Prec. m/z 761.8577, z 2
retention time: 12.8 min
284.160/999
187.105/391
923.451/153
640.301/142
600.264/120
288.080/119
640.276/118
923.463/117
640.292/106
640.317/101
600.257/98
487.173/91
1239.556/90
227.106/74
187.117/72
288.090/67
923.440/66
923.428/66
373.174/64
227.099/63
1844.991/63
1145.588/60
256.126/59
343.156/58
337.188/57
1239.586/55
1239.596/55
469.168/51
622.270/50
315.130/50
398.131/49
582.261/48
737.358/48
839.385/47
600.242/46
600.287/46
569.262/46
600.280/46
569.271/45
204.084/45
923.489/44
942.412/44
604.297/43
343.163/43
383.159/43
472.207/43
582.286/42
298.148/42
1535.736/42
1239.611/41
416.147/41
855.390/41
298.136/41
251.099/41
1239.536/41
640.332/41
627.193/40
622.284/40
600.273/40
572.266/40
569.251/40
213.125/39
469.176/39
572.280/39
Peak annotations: 187.105 -> y2 | 284.160 -> y3 | 923.451 -> y10 | 288.080 -> b3 | 472.207 -> b5 | 600.264 -> b7 | 855.390 -> b10 | 942.412 -> b11 | 1239.556 -> b14 | 337.188 -> y4-18 | 737.358 -> y8-18 | 383.159 -> b4-18 | 582.261 -> b7-18 | 572.266 -> a7 | 343.163 -> int PASS | 569.262 -> int PASSPE
Best match: DGDIAGAPASSPEAPPA
Match confidence: strong, 90%
Lower-ranked matches: none found
PTMs: none; Theoretical neutral mass: 1521.6947 Da; Mass error: +4.0 ppm; Explained intensity: 45%; Taxon: Homo sapiens; Neutral mass: 1521.701 Da

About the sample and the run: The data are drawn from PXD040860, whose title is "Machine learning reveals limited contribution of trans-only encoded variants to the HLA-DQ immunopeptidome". Sample from Homo sapiens. Sample conditions: run type: fraction series; strain: IHW09090; material: HLA-homozygous B lymphoblastoid cells; medium: RPMI with 15% fetal bovine serum and sodium pyruvate; extract: HLA-DQ-bound peptides (SPVL3 antibody affinity eluate); fraction: RP-HPLC fraction 17. Sample preparation did not include digestion with a protease. Spectrometer: TripleTOF 5600.